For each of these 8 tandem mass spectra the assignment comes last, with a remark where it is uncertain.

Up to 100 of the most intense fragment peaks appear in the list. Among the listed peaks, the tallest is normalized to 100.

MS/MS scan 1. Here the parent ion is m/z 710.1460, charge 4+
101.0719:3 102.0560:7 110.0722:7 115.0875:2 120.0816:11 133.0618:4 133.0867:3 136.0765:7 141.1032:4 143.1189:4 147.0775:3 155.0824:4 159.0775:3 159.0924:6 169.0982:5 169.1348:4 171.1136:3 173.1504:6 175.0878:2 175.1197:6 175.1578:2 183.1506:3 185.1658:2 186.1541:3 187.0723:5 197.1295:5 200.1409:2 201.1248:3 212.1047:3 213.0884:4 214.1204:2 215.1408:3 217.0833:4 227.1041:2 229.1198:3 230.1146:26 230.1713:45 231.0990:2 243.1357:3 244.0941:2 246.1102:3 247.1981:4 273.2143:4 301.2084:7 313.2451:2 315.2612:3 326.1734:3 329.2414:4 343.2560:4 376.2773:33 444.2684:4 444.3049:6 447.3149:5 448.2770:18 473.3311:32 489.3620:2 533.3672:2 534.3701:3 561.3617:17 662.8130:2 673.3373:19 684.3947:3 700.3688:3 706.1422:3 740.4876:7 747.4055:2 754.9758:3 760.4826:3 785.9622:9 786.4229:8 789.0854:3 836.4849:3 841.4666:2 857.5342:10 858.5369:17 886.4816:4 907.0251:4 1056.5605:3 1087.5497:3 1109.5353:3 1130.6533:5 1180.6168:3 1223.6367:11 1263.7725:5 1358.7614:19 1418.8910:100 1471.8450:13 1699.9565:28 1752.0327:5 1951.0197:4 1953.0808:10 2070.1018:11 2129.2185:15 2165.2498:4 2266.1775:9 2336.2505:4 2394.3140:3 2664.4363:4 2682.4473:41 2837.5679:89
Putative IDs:
- [+229.1629]-VDNDLVSDNEGALK[+229.1629]FPAVPK[+229.1629] with a sodium ion in place of a proton (+21.982 Da); the site is not settled [90%]
Matched peaks: 102.0560 = imm(E), 120.0816 = imm(F), 230.1713 = whole tag, 329.2414 = b(1), 376.2773 = y(1), 444.2684 = b(2), 473.3311 = y(2), 673.3373 = b(4), 740.4876 = y(5), 786.4229 = b(5), 1109.5353 = b(8), 1951.0197 = b(14), 1953.0808 = y(14), 2165.2498 = y(16), 2266.1775 = b(17), 2394.3140 = y(18), 2837.5679 = precursor

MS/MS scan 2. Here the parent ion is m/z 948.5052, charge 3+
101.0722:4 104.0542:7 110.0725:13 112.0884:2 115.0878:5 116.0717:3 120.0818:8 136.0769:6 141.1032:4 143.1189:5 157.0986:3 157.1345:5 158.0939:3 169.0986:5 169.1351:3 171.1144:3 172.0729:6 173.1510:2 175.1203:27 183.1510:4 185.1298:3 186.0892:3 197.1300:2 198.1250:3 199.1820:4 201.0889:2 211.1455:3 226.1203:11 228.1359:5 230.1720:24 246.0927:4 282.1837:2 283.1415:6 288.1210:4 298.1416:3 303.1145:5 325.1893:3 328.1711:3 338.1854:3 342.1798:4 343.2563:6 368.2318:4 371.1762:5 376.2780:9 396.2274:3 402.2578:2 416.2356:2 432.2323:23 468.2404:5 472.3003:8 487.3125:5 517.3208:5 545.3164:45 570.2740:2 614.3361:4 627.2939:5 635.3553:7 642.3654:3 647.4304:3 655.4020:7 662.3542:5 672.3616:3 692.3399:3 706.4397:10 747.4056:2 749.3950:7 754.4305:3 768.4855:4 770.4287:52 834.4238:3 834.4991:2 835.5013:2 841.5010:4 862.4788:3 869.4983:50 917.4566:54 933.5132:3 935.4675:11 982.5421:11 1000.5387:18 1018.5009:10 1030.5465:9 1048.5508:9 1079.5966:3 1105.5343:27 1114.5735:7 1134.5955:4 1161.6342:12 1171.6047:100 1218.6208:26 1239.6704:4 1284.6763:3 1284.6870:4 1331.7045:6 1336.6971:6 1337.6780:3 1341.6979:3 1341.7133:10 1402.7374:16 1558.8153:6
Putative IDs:
- [+229.1629]-SDIPQVMNGLGVAIISTPQGLMTDR at M+1 [99%]
Matched peaks: 101.0722 = imm(Q), 104.0542 = imm(M), 112.0884 = imm(R-NH3), 143.1189 = int. GL-CO, 157.0986 = int. GV, 157.1345 = int. AI-CO, 158.0939 = y(1)-NH3, 171.1144 = int. GL, 172.0729 = int. NG, 175.1203 = y(1), 183.1510 = int. IP-CO, 185.1298 = int. AI, 186.0892 = int. QG, 198.1250 = int. PQ-CO, 211.1455 = int. IP, 226.1203 = int. PQ, 228.1359 = int. QV, 230.1720 = whole tag, 246.0927 = int. MN, 283.1415 = int. PQG, 303.1145 = int. MNG, 325.1893 = int. PQV, 342.1798 = int. NGLG, 396.2274 = int. PQGL, 432.2323 = b(2), 517.3208 = a(3), 545.3164 = b(3), 570.2740 = int. PQVMN, 627.2939 = int. PQVMNG, 642.3654 = b(4), 692.3399 = y(6), 770.4287 = b(5), 841.5010 = a(6), 869.4983 = b(6), 917.4566 = y(8), 1000.5387 = b(7), 1018.5009 = y(9), 1105.5343 = y(10), 1114.5735 = b(8), 1171.6047 = b(9), 1218.6208 = y(11), 1284.6870 = b(10), 1331.7045 = y(12), 1341.6979 = b(11), 1402.7374 = y(13), 1558.8153 = y(15)

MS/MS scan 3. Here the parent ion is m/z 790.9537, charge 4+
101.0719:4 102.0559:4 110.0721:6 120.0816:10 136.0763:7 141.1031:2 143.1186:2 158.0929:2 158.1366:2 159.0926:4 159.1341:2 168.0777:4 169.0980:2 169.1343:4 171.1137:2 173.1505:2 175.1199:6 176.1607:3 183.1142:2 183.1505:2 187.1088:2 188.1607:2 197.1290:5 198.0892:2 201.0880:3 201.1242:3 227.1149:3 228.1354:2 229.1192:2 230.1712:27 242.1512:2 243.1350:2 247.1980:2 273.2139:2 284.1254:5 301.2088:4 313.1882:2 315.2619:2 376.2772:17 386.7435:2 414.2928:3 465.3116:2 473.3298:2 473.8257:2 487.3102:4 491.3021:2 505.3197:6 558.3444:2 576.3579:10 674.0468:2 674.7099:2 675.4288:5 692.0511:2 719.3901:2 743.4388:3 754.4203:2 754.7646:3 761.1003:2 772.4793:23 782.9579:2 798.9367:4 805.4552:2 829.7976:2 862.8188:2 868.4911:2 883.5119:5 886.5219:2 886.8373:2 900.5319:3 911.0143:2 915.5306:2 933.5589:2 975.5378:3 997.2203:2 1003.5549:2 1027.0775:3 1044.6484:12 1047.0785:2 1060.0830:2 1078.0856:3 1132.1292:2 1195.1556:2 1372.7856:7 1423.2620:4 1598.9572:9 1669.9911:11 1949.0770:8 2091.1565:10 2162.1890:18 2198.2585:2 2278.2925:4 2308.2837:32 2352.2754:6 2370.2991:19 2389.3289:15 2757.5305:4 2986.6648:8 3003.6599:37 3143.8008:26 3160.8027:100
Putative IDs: none found

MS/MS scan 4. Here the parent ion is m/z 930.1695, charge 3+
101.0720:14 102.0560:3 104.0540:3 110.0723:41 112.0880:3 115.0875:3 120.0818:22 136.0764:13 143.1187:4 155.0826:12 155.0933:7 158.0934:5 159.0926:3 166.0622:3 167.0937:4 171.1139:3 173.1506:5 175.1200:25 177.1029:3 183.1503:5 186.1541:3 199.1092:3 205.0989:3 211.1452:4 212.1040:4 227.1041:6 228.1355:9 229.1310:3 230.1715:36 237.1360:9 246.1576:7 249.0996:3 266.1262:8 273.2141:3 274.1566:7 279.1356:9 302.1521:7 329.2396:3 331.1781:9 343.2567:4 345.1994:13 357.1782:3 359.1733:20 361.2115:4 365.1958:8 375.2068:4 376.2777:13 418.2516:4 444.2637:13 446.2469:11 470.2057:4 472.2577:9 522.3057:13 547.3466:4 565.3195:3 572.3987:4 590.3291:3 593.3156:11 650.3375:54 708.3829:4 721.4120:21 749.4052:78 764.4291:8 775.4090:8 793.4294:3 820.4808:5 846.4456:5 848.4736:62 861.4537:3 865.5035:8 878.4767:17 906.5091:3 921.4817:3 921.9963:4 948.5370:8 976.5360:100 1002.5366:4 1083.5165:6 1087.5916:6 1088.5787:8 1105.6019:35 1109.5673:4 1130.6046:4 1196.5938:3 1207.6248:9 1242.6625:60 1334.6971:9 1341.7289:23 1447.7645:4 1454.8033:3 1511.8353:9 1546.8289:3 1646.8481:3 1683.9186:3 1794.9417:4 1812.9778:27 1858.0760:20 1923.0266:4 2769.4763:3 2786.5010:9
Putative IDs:
- [+229.1629]-DTFGVVQPGFGIVHQVNLEYLAR [99%]
Matched peaks: 101.0720 = imm(Q), 102.0560 = imm(E), 110.0723 = imm(H), 112.0880 = imm(R-NH3), 120.0818 = imm(F), 136.0764 = imm(Y), 143.1187 = int. GI-CO, 155.0826 = int. PG, 158.0934 = y(1)-NH3, 171.1139 = int. GI, 175.1200 = y(1), 177.1029 = int. FG-CO, 205.0989 = int. FG, 228.1355 = int. VQ, 229.1310 = y(2)-NH3, 230.1715 = whole tag, 237.1360 = int. VH, 246.1576 = y(2), 266.1262 = int. HQ, 302.1521 = int. PGF, 345.1994 = b(1), 357.1782 = int. NLE, 359.1733 = int. PGFG, 365.1958 = int. VHQ, 375.2068 = int. GFGI, 418.2516 = a(2), 446.2469 = b(2), 472.2577 = int. PGFGI, 522.3057 = y(4), 565.3195 = a(3), 593.3156 = b(3), 650.3375 = b(4), 721.4120 = a(5), 749.4052 = b(5), 764.4291 = y(6), 820.4808 = a(6), 848.4736 = b(6), 861.4537 = y(7)-NH3, 878.4767 = y(7), 948.5370 = a(7), 976.5360 = b(7), 1087.5916 = y(9)-H2O, 1088.5787 = y(9)-NH3, 1105.6019 = y(9), 1130.6046 = b(9), 1242.6625 = y(10), 1334.6971 = b(11), 1341.7289 = y(11), 1454.8033 = y(12), 1511.8353 = y(13), 1683.9186 = b(14), 1794.9417 = b(15)-NH3, 1812.9778 = y(16), 1923.0266 = y(17)-H2O

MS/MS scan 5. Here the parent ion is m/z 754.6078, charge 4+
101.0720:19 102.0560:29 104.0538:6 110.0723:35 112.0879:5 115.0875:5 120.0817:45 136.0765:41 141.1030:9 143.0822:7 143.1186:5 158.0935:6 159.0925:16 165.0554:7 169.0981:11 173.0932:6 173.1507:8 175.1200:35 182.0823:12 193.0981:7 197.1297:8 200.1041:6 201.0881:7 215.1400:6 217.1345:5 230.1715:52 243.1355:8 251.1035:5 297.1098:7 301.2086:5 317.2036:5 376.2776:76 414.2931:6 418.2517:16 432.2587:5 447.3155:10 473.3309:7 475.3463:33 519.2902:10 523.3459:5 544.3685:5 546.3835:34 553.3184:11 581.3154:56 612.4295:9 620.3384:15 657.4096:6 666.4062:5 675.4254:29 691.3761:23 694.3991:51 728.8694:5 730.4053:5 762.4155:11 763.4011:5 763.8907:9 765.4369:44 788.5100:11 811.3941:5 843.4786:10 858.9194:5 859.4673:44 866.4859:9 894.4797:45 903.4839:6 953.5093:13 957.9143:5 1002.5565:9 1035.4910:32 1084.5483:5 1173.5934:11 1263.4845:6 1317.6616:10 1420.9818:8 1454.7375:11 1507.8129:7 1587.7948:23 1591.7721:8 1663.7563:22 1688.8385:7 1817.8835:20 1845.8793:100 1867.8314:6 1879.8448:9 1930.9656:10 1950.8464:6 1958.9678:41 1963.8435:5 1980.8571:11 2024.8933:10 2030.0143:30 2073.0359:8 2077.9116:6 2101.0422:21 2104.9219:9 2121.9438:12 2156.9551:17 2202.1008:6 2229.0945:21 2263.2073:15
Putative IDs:
- [+229.1629]-STYIAEPPFFQDFSMQPAATSASVR + a calcium ion in place of two protons (+37.947 Da) (site open) [90%]
Matched peaks: 101.0720 = imm(Q), 102.0560 = imm(E), 104.0538 = imm(M), 112.0879 = imm(R-NH3), 120.0817 = imm(F), 136.0765 = imm(Y), 158.0935 = y(1)-NH3, 175.1200 = y(1), 230.1715 = whole tag, 317.2036 = b(1), 418.2517 = b(2), 432.2587 = y(4), 519.2902 = y(5), 553.3184 = a(3), 581.3154 = b(3), 620.3384 = y(6), 666.4062 = a(4), 691.3761 = y(7), 694.3991 = b(4), 762.4155 = y(8), 765.4369 = b(5), 859.4673 = y(9), 866.4859 = a(6), 894.4797 = b(6), 1663.7563 = b(12), 1879.8448 = b(14)-H2O, 2024.8933 = y(18), 2104.9219 = y(19)-NH3, 2121.9438 = y(19), 2156.9551 = b(16)

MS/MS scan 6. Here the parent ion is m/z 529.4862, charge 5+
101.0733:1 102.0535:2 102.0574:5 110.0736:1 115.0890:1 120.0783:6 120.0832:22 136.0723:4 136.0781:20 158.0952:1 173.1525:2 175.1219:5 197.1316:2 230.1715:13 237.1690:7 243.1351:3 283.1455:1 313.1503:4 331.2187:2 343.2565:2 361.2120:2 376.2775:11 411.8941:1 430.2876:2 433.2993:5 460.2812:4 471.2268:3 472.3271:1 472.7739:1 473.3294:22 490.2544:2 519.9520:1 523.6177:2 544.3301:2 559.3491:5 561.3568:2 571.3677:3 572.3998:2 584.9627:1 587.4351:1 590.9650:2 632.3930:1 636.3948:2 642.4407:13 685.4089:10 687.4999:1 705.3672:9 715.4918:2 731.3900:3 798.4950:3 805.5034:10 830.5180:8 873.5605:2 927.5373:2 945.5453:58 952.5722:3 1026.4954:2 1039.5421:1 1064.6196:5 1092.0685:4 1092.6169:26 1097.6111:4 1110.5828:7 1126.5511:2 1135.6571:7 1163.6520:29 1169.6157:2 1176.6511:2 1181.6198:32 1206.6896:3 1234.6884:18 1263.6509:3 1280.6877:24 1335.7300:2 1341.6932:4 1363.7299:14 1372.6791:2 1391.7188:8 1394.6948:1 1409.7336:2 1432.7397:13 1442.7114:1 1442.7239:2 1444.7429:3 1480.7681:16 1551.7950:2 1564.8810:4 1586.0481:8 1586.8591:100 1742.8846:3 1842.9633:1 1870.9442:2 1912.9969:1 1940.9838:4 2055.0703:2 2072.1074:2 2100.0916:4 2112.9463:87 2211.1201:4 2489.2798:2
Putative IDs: no reliable match

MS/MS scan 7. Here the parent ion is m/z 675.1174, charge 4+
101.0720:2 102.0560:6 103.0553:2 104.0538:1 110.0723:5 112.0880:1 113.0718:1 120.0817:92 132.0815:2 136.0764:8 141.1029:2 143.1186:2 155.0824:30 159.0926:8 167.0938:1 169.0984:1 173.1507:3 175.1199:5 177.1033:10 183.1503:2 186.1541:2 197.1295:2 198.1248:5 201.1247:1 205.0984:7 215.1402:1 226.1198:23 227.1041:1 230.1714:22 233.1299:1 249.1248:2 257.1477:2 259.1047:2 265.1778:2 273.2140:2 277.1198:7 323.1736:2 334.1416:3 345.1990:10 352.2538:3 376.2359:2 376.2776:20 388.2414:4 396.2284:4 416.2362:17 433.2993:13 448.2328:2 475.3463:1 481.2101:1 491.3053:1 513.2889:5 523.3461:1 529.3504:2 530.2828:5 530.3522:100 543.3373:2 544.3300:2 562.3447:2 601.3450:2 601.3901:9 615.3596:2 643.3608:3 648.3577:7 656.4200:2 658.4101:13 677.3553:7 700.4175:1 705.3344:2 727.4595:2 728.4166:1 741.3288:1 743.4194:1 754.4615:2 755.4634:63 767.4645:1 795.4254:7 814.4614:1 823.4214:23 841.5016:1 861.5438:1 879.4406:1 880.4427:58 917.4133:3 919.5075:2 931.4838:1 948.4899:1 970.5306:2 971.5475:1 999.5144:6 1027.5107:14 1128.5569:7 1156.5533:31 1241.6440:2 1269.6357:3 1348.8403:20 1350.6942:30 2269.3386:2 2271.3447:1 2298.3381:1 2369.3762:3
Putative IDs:
- [+229.1629]-LAELAGADLSAVTGPEASAQAQALGR at M+1 [80%]
- anything else [20%]
Matched peaks: 101.0720 = imm(Q), 102.0560 = imm(E), 112.0880 = imm(R-NH3), 175.1199 = y(1), 230.1714 = whole tag, 543.3373 = b(3), 544.3300 = y(5), 615.3596 = y(6), 656.4200 = b(4), 727.4595 = b(5), 743.4194 = y(7), 814.4614 = y(8), 948.4899 = y(20)-NH3 2+

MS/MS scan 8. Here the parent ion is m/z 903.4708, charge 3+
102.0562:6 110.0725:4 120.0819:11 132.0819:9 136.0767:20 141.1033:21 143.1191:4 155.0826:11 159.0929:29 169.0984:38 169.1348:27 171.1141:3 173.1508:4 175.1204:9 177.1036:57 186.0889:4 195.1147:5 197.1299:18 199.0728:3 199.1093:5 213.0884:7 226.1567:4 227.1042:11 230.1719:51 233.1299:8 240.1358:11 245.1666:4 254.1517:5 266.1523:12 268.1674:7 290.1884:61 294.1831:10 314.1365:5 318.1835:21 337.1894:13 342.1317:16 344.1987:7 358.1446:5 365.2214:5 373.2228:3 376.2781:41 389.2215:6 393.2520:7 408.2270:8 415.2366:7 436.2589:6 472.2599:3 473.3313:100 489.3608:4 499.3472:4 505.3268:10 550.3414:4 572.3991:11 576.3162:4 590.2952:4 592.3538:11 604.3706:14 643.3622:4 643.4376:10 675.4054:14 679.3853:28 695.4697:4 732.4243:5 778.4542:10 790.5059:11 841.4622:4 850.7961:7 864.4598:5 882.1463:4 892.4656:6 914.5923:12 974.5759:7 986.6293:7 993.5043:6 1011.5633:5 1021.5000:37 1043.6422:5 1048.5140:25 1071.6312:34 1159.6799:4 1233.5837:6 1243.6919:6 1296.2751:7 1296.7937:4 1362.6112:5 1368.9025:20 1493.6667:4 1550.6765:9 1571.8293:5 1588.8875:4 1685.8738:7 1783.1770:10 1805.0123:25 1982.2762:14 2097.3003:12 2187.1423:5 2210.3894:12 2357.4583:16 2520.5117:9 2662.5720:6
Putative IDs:
- [+229.1629]-GFAVAGC[+57.0215]EPDEMGIGPVFAVPK[+229.1629] at M+2 [99%]
Matched peaks: 102.0562 = imm(E), 120.0819 = imm(F), 230.1719 = whole tag, 254.1517 = int. GPV, 268.1674 = int. IGP, 318.1835 = int. FAV, 342.1317 = int. EPD, 344.1987 = int. PVF, 376.2781 = y(1), 389.2215 = int. FAVA, 415.2366 = int. PVFA, 473.3313 = y(2), 572.3991 = y(3), 604.3706 = b(4), 643.4376 = y(4), 675.4054 = b(5), 732.4243 = b(6), 790.5059 = y(5), 864.4598 = a(7), 892.4656 = b(7), 986.6293 = y(7), 993.5043 = a(8), 1021.5000 = b(8), 1043.6422 = y(8), 1233.5837 = b(10), 1362.6112 = b(11), 1493.6667 = b(12), 1550.6765 = b(13), 1571.8293 = y(13)-NH3

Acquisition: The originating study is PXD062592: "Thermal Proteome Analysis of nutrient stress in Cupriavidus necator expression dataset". The sample derives from Cupriavidus necator H16. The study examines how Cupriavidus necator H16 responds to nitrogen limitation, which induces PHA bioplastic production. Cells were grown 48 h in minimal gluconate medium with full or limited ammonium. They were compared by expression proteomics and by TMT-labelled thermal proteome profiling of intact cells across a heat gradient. Protease: trypsin. Measured on Q Exactive. Multiply charged fragments may be listed at their singly charged m/z, since the data were charge-deconvoluted.